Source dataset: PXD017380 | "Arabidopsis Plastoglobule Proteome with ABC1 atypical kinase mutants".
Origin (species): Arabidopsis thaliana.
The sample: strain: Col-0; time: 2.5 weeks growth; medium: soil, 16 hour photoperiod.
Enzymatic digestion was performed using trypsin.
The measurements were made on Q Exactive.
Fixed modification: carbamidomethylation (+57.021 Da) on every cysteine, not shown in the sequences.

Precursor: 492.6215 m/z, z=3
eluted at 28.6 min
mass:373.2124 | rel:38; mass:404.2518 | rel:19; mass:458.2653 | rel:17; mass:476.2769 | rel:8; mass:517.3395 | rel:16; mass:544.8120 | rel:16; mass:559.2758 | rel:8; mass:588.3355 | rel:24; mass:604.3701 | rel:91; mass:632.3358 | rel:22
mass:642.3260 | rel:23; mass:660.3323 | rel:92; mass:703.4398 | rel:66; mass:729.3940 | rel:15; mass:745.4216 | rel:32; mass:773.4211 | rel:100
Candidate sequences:
  SSLRDTIVSLKEK - confident, 99%
Modified residues: none | Chemical formula: C63H114N18O22 | Theoretical neutral mass: 1474.8355 Da | Matched intensity: 82% | Bonds covered: 5 of 12
Identified fragments: b7 (773.42) | b6 (660.33) | y5 (604.37) | y6 (703.44) | a7 (745.42) | b6-H2O (642.33) | a6 (632.34) | y3 (404.25) | SLKE internal (458.27) | y4 (517.34)